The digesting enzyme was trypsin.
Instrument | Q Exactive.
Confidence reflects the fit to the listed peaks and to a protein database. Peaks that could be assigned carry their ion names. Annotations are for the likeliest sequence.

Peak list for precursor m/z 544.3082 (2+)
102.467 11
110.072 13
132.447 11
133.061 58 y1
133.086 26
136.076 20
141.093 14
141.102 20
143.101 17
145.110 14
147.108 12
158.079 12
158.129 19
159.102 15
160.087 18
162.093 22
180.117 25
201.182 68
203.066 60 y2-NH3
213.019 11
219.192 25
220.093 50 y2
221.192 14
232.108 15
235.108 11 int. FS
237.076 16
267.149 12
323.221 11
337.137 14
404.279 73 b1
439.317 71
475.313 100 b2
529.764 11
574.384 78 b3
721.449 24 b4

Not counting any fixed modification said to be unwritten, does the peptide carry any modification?
Yes. Modification(s): an iTRAQ 8-plex tag on the N-terminus.

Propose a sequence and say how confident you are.
[iTRAQ8plex]-VAVFFSN (99%)

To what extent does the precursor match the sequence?
Since the calculated m/z is 544.3081, the error works out to +0.2 ppm.

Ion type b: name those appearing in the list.
b1, b2, b3 and b4.

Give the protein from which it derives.
Collagen alpha-3(VI) chain (COL6A3, P12111), residues 2511 to 2517; it is shared, with other genes numbering 1.